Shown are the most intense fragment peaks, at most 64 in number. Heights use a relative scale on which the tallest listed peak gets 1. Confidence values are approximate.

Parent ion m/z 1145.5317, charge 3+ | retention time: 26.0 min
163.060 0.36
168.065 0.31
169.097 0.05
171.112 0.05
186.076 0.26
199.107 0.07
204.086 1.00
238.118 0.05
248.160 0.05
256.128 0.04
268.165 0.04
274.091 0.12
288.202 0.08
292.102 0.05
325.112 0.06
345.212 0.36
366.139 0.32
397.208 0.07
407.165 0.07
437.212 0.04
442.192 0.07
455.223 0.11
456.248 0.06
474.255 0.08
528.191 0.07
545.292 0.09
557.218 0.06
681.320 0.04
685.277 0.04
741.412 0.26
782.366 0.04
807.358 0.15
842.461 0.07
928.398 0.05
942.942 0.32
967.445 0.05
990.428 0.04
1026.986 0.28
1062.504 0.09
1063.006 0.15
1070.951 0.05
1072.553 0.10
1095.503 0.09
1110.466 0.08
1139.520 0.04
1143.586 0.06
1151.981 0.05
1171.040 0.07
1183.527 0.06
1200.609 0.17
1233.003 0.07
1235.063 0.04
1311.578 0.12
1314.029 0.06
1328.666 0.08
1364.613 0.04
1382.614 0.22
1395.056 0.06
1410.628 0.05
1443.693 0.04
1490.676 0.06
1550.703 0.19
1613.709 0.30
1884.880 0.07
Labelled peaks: y2 +TK 248.160; y3 +P 345.212; y4 +E 474.255; y5 +A 545.292; y7 +PV 741.412; y8 +T 842.461; y10 +ET 1072.553; y11 +A 1143.586; y12 +G 1200.609; y14 +GA 1328.666; y15 +D 1443.693; y20 1884.880; y20 2+ 942.942; y22 2+ +PA 1026.986; y23 2+ +A 1062.504; y33 2+ 1490.676; b5 455.223; b7 +PE 681.320; b8 +T 782.366; b11 +GGA 967.445; b13 +GA 1095.503; b15 +SE 1311.578; b16 +A 1382.614; b18 +PA 1550.703; y4-H2O 456.248; b5-H2O 437.212; b16-H2O 1364.613; p-H2O 3+ 1139.520; internal AP 169.097; internal VA 171.112; internal PT 199.107; internal APS-H2O 238.118; internal APS 256.128; internal PVA 268.165; internal PVAE 397.208; internal PETGG 442.192; internal PTGGED 557.218; y23 2+ isotope 1063.006
Leading candidate: QAPSAPETGGAGASEAPAPTGGEDGAGAETTPVAEPTK
Posterior probability: 99%
Molecular formula: C142H224N40O59
Intensity explained: 50%
Bonds covered: 19 of 37
Measured neutral mass: 3433.573 Da

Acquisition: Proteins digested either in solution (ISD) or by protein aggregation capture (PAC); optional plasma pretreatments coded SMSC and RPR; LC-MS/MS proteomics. The digestion used trypsin. The experiment used HCD for fragmentation.